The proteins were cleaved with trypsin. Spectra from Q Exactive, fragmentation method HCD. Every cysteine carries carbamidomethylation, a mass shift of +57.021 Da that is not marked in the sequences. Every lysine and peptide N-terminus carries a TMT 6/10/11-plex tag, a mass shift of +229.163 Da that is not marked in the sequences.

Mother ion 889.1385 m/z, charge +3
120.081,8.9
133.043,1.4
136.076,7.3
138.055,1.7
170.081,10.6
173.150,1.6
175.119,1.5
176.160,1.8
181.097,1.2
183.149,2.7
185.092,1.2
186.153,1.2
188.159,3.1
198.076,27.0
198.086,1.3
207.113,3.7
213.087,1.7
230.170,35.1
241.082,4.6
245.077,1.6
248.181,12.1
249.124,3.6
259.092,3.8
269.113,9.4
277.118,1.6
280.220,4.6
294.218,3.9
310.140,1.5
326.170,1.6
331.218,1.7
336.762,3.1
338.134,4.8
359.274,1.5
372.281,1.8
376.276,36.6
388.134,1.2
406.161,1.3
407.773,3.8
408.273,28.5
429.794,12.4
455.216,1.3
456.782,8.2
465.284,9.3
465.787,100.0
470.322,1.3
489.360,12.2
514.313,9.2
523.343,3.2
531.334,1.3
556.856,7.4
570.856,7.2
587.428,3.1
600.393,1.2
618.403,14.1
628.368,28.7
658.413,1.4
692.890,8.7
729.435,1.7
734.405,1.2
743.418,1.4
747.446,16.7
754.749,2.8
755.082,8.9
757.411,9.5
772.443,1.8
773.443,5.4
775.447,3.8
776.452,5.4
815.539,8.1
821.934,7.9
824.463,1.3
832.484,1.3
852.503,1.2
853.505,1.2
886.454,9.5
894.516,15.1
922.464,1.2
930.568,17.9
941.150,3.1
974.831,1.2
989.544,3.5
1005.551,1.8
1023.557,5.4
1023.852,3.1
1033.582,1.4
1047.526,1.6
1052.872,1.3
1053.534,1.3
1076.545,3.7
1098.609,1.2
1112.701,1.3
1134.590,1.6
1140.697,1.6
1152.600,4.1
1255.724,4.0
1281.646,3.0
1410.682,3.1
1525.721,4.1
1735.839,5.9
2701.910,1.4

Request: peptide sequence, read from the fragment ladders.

For the precursor at m/z 889.1385 in charge state 3+, the neutral mass is 2664.394 Da.

y ladder as read from the C-terminus, with water plus a proton (19.018) as the base:
y1 376.276: +357.258 = K(+229.16)
y2 489.360: +113.084 = L/I
y3 618.403: +129.043 = E
y4 747.446: +129.043 = E
y5 894.516: +147.070 = F
y6 1023.557: +129.041 = E
y7 1152.600: +129.043 = E
y8 1281.646: +129.046 = E
y9 1410.682: +129.036 = E
y10 1525.721: +115.039 = D
y12 1735.839: +210.118 = a gap that could be L/I + P
From: last y ion; to: whole peptide (MH+); difference: 929.56 = a gap of unknown composition

b series, reading in from the N-terminus, initial value a proton (1.007):
b1 587.428: +586.421 = K(+229.16) with the terminal +229.16
b3 815.539: +228.111 = a gap that could be D + L/I, or E + V, or M + P
b4 930.568: +115.029 = D
b6 1140.697: +210.129 = a gap that could be L/I + P
b7 1255.724: +115.027 = D

From these steps alone: K(228.111 Da)D(210.129 Da)DEEEEFEELK. Each L may be isoleucine.

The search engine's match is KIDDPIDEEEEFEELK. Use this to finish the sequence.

- ID: calculated 228.111, observed 228.111
- PI: calculated 210.137, observed 210.129
The whole peptide comes to 2664.399 Da, against 2664.394 measured.

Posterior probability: 0.99
Peak assignments: imm(F) = 120.081 | DP-CO internal = 185.092 | DP internal = 213.087 | intact tag = 230.170 | EE-H2O internal = 241.082 | DE internal = 245.077 | EF-CO internal = 249.124 | EE internal = 259.092 | EF internal = 277.118 | b1 2+ = 294.218 | DPI internal = 326.170 | y1 = 376.276 | EEE internal = 388.134 | EEF internal = 406.161 | b3 2+ = 408.273 | PIDE internal = 455.216 | b4-H2O 2+ = 456.782 | b4 2+ = 465.787 | y2 = 489.360 | b5 2+ = 514.313 | b6 2+ = 570.856 | b1 = 587.428 | y3-H2O = 600.393 | y3 = 618.403 | b7 2+ = 628.368 | b8 2+ = 692.890 | y4-H2O = 729.435 | y4 = 747.446 | b9 2+ = 757.411 | b3 = 815.539 | b10 2+ = 821.934 | b11 2+ = 886.454 | y5 = 894.516 | b4 = 930.568 | y6-H2O = 1005.551 | y6 = 1023.557 | y7-H2O = 1134.590 | b6 = 1140.697 | y7 = 1152.600 | b7 = 1255.724 | y8 = 1281.646 | y9 = 1410.682 | y10 = 1525.721 | y12 = 1735.839